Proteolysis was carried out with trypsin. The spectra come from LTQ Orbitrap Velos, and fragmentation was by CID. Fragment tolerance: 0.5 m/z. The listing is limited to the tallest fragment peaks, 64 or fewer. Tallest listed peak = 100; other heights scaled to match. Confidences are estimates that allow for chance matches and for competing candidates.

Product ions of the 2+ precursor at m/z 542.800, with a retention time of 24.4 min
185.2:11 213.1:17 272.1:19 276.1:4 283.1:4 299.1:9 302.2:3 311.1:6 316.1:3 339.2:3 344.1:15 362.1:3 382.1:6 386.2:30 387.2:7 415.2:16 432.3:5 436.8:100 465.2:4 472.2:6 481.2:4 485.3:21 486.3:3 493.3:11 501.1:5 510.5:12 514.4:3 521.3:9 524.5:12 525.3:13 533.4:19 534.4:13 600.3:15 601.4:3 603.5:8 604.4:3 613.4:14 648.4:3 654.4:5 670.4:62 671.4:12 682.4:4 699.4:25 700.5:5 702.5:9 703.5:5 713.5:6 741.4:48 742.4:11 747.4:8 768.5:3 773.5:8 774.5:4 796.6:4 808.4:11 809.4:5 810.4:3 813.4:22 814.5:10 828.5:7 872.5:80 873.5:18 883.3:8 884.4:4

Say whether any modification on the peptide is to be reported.
No, none to report.

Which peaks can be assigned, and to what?
* 185.2 = a2
* 213.1 = b2
* 272.1 = y2
* 316.1 = a3
* 344.1 = b3
* 386.2 = y3
* 415.2 = b4
* 436.8 = y8 2+
* 472.2 = b5
* 485.3 = y4
* 486.3 = y4 iso1
* 493.3 = y9 2+
* 600.3 = b6
* 601.4 = b6 iso1
* 613.4 = y5
* 670.4 = y6
* 671.4 = y6 iso1
* 682.4 = b7-NH3
* 699.4 = b7
* 700.5 = b7 iso1
* 741.4 = y7
* 742.4 = y7 iso1
* 813.4 = b8
* 814.5 = b8 iso1
* 872.5 = y8
* 873.5 = y8 iso1

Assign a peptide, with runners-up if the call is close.
VIMAGQVNPR 0.99

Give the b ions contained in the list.
b2, b3, b4, b5, b6, b7 and b8.

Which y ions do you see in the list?
y2, y3, y4, y5, y6, y7, y8 and y9.